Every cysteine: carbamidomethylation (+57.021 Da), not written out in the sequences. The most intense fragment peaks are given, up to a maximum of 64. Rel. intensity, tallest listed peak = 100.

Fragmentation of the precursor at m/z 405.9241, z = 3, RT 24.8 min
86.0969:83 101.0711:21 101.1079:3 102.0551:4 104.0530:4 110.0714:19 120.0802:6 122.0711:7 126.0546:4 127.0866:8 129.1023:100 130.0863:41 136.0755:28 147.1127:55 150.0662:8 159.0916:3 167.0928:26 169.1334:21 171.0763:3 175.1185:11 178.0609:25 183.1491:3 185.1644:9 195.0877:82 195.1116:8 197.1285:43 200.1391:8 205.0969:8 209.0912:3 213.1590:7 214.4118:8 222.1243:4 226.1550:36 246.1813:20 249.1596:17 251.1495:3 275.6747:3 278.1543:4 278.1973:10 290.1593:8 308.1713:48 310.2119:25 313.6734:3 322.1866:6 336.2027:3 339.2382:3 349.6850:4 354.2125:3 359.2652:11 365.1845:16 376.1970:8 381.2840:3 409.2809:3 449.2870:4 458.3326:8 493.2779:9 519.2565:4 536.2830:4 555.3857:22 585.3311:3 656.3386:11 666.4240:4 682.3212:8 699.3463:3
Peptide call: GHLPKQPVIVK
Reliability: 99%
Formula: C57H98N16O13
Theoretical neutral mass: 1214.7499 Da
Precursor error: +0.4 ppm
Bonds covered: 7 of 10
From protein: Large ribosomal subunit protein uL15 (DPMN_008500, A0A9D4RZA9)
Species: Dreissena polymorpha
Observed mass: 1214.750 Da
Order taken from the database: G1-H2, P4-Q6
Peak identities:
86.0969 83 imm L/I
101.0711 21 imm Q
101.1079 3 imm K
102.0551 4 n/a
104.0530 4 n/a
110.0714 19 imm H
120.0802 6 n/a
122.0711 7 n/a
126.0546 4 n/a
127.0866 8 n/a
129.1023 100 y1-18
130.0863 41 y1-17
136.0755 28 n/a
147.1127 55 y1
150.0662 8 n/a
159.0916 3 n/a
167.0928 26 a2
169.1334 21 int(PV-28)
171.0763 3 n/a
175.1185 11 n/a
178.0609 25 n/a
183.1491 3 n/a
185.1644 9 int(VI-28)
195.0877 82 b2
195.1116 8 n/a
197.1285 43 int(PV)
200.1391 8 n/a
205.0969 8 n/a
209.0912 3 n/a
213.1590 7 int(VI)
214.4118 8 n/a
222.1243 4 n/a
226.1550 36 int(PK)
246.1813 20 y2
249.1596 17 n/a
251.1495 3 int(HL)
275.6747 3 n/a
278.1543 4 n/a
278.1973 10 y5^2
290.1593 8 b3-18
308.1713 48 b3
310.2119 25 int(PVI)
313.6734 3 n/a
322.1866 6 b6-18^2
336.2027 3 n/a
339.2382 3 int(LPK)
349.6850 4 n/a
354.2125 3 int(PKQ)
359.2652 11 y3
365.1845 16 n/a
376.1970 8 n/a
381.2840 3 n/a
409.2809 3 int(PVIV)
449.2870 4 n/a
458.3326 8 y4
493.2779 9 n/a
519.2565 4 n/a
536.2830 4 n/a
555.3857 22 y5
585.3311 3 n/a
656.3386 11 n/a
666.4240 4 y6-17
682.3212 8 n/a
699.3463 3 n/a

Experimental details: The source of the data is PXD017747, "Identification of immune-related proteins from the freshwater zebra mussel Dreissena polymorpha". The sample comes from Dreissena polymorpha. Protease for the digest: trypsin. Acquisition was done on Q Exactive HF.